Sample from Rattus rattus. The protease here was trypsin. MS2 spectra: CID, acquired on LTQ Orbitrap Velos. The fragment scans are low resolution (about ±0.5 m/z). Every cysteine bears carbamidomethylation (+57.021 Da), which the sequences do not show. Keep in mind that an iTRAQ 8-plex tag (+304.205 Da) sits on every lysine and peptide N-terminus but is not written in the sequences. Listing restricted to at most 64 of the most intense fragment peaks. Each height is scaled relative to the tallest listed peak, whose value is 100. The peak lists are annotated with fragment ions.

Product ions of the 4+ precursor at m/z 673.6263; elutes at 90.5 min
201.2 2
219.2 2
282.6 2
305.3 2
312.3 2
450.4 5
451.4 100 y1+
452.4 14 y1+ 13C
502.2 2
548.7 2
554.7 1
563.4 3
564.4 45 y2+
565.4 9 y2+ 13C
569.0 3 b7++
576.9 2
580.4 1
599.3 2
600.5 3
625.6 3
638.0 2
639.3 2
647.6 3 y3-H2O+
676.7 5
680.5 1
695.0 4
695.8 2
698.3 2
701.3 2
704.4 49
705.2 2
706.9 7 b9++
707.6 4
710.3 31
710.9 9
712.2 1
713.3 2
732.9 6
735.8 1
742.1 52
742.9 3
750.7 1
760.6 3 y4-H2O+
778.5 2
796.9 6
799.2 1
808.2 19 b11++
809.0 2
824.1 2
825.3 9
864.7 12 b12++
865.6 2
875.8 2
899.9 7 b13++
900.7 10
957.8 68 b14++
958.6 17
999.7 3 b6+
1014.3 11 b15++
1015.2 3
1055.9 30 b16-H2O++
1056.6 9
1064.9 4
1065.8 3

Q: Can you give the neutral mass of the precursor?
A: Computed: 2690.476 Da. Method: (m/z − 1.00728) × 4.

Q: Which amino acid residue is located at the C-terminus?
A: K (lysine).

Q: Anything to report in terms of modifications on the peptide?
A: None.

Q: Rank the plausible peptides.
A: VLYFGDHIYSDLADLTLK
P(correct): 0.99
Also possible: none found

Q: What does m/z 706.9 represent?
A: Identity of m/z 706.9: b9++ - the first 9 residues (VLYFGDHIY), charge 2+.

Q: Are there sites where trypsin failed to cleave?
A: No missed sites.